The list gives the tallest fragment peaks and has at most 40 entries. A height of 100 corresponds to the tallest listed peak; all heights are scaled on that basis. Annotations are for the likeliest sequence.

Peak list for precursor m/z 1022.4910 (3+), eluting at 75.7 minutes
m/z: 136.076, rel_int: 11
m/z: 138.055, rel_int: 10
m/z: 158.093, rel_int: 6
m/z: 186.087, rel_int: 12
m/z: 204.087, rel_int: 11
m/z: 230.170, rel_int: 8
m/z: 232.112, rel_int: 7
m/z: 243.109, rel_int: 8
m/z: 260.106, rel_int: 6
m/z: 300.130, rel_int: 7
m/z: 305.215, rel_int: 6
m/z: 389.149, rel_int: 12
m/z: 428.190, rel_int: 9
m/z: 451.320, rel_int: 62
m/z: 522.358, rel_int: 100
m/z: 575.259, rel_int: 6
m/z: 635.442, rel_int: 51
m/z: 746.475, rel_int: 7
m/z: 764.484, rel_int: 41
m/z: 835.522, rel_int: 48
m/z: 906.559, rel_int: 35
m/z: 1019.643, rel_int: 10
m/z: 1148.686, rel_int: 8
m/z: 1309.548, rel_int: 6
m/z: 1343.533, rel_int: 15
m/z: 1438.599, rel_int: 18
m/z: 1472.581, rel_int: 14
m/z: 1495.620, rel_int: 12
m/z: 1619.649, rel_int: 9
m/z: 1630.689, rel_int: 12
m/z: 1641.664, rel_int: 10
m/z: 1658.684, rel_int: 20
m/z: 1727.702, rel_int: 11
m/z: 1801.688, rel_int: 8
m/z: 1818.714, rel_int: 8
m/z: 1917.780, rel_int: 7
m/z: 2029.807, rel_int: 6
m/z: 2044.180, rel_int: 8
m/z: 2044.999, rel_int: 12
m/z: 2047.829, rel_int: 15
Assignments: 451.320 [y1 +K(tmtpro)], 522.358 [y2 +A], 635.442 [y3 +I], 764.484 [y4 +E], 835.522 [y5 +A], 906.559 [y6 +A], 1019.643 [y7 +L], 1148.686 [y8 +E], 186.087 [b2 +NA], 300.130 [b3 +N], 428.190 [b4 +Q], 575.259 [b5 +F], 1309.548 [b11], 1438.599 [b12 +E], 1495.620 [b13 +G], 1658.684 [b14 +Y], 1818.714 [b15 +C(cam)], 1917.780 [b16 +V], 746.475 [y4-18], 1641.664 [b14-17], 1801.688 [b15-17], 2029.807 [b17-17], 158.093 [a2], 1630.689 [a14], 232.112 [internal-C(cam)V-28], 243.109 [internal-NQ], 260.106 [internal-C(cam)V], 389.149 [internal-C(cam)VE], 136.076 [immonium Y], 305.215 [tag ion]
Proposed peptide: NANQFEGNDRYEGYC(cam)VELAAEIAK(tmtpro)
Confidence: secure
Mods: carbamidomethylation on C15 and a TMTpro tag on K24 | Monoisotopic mass: 3064.4521 Da | Intensity explained: 83% | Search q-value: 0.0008 | Source protein: Glutamate receptor 1 (Gria1, P19490) | Organism: Rattus norvegicus | Order not shown by the fragments: N1-A2, E6-Y11

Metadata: The analysed material came from Rattus norvegicus. Recorded for this sample: material: hippocampus; time: young adult (8 weeks old at start); tmt mix: ethanol gavage and water gavage rats; fraction: 10. Digestion enzyme: trypsin. MS used: Q Exactive HF.